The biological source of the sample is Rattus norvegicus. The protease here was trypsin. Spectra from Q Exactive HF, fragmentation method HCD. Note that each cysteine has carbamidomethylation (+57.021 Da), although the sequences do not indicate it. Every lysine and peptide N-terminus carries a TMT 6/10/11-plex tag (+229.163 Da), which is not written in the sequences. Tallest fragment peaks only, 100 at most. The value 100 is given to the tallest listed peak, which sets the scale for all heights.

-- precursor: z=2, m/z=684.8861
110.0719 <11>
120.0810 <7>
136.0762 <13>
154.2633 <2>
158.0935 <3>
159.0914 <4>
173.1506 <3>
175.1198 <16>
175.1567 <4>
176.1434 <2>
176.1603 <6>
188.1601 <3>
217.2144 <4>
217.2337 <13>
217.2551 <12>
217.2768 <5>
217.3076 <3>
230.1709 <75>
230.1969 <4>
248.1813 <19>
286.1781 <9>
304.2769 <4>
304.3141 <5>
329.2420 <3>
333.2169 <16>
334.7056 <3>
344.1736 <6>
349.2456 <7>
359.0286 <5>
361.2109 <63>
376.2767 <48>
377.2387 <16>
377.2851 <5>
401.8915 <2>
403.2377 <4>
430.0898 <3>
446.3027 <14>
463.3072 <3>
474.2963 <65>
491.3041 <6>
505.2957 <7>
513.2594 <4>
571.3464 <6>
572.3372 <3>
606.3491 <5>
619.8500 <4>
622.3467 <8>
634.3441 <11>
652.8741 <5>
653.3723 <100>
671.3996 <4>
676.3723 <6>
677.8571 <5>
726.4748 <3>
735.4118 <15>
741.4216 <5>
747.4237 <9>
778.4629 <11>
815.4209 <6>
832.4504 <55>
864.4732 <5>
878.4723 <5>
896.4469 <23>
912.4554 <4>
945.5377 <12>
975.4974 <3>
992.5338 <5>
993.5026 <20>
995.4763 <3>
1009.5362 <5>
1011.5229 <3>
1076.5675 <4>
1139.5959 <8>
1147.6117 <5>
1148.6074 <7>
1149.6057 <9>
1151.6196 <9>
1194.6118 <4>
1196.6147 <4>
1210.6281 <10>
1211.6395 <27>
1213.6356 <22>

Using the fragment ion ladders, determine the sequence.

With a charge of 2+, the precursor at m/z 684.8861 amounts to 1367.758 Da as a neutral molecule.

y ladder as read from the C-terminus, with water plus a proton (19.018) as the base:
y1 376.2767: +357.2589 = K(+229.16)
y2 491.3041: +115.0274 = D
y3 622.3467: +131.0426 = M
y5 864.4732: +242.1265 = possibly E + L/I
y6 992.5338: +128.0606 = Q
Subtract the last y ion from the whole peptide (MH+): 376.23 = F with the terminal +229.16

Series: b; read from: N-terminus; start: a proton (1.007):
b1 377.2387: +376.2314 = F with the terminal +229.16
b2 505.2957: +128.0570 = Q
b3 634.3441: +129.0484 = E
b4 747.4237: +113.0796 = L/I
b5 878.4723: +131.0486 = M
b6 993.5026: +115.0303 = D
From: last b ion; to: whole peptide (MH+ - H2O); difference: 357.25 = K(+229.16)

Matched to FQELMDK, 1367.752 Da calc. The ladders do not distinguish L from I.

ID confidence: 99%
Annotation: 230.1709 (cleaved tag), 376.2767 (y1), 993.5026 (b6), 377.2387 (b1), 634.3441 (b3), 747.4237 (b4), 622.3467 (y3), 505.2957 (b2), 120.0810 (imm. F), 349.2456 (a1), 491.3041 (y2), 676.3723 (precursor-NH3++), 992.5338 (y6), 864.4732 (y5), 606.3491 (a3), 878.4723 (b5), 975.4974 (b6-H2O)